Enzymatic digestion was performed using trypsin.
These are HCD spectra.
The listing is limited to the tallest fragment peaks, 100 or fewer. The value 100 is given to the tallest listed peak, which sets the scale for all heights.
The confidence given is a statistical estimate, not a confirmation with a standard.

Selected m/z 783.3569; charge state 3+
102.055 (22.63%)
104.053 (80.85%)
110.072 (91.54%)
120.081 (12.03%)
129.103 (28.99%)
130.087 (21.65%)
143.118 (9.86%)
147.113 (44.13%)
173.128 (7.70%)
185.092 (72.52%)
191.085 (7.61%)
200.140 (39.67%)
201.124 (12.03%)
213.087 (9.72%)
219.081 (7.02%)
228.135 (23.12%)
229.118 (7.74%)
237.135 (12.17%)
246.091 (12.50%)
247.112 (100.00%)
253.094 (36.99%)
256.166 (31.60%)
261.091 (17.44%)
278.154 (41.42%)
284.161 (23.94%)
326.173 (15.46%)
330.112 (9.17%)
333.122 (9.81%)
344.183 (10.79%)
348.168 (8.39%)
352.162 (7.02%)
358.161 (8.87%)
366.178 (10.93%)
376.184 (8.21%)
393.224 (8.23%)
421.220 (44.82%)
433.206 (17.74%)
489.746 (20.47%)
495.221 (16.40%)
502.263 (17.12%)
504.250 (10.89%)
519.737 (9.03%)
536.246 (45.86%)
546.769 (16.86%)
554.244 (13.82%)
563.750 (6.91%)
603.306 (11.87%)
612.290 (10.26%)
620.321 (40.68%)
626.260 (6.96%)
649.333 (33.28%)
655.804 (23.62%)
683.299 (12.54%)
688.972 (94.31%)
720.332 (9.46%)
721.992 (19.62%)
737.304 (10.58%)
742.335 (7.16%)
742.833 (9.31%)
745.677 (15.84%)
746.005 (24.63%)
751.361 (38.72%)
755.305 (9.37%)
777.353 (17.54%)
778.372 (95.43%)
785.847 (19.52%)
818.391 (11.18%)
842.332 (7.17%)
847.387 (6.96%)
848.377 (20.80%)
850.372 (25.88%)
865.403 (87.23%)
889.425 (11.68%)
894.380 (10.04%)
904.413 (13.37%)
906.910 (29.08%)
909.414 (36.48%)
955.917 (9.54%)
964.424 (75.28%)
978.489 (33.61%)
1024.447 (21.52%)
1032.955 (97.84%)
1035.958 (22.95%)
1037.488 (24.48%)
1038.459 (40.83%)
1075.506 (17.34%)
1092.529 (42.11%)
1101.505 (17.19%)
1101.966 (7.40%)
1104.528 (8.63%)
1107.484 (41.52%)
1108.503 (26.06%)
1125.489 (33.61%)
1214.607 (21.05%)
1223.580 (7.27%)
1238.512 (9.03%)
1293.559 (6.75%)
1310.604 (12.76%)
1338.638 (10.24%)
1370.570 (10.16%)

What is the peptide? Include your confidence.
[Acetyl]-AAVHDLEMESMNLNMGREMK (confidence 0.99)

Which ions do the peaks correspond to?
m/z 102.055: immonium E
m/z 104.053: immonium M
m/z 110.072: immonium H
m/z 129.103: y1-H2O
m/z 130.087: y1-NH3
m/z 147.113: y1
m/z 185.092: b2
m/z 191.085: internal SM-CO
m/z 200.140: internal NL-CO
m/z 201.124: internal DL-CO
m/z 219.081: internal SM
m/z 228.135: internal NL
m/z 229.118: internal DL
m/z 237.135: internal VH
m/z 246.091: internal MN
m/z 253.094: internal HD
m/z 256.166: a3
m/z 261.091: internal EM
m/z 278.154: y2
m/z 284.161: b3
m/z 333.122: internal SMN
m/z 352.162: internal VHD
m/z 358.161: internal DLE
m/z 366.178: internal HDL
m/z 376.184: y6++
m/z 393.224: a4
m/z 421.220: b4
m/z 433.206: y7++
m/z 489.746: y8++
m/z 495.221: internal HDLE
m/z 519.737: b9++
m/z 536.246: b5
m/z 546.769: y9++
m/z 554.244: b10-H2O++
m/z 612.290: y10++
m/z 620.321: y5
m/z 649.333: b6
m/z 655.804: y11++
m/z 688.972: y17+++
m/z 720.332: y12++
m/z 721.992: y18+++
m/z 742.335: b13++
m/z 742.833: b13++ iso1
m/z 745.677: y19+++
m/z 746.005: y19+++ iso1
m/z 751.361: y6
m/z 777.353: parent-H2O+++
m/z 778.372: b7
m/z 785.847: y13++
m/z 847.387: y7-H2O
m/z 848.377: y7-NH3
m/z 850.372: y14++
m/z 865.403: y7
m/z 906.910: y15++
m/z 909.414: b8
m/z 955.917: y16-NH3++
m/z 964.424: y16++
m/z 978.489: y8
m/z 1024.447: y17-NH3++
m/z 1032.955: y17++
m/z 1035.958: b18++
m/z 1038.459: b9
m/z 1075.506: y9-NH3
m/z 1092.529: y9
m/z 1107.484: b10-H2O
m/z 1125.489: b10
m/z 1223.580: y10
m/z 1238.512: b11-H2O
m/z 1310.604: y11
m/z 1370.570: b12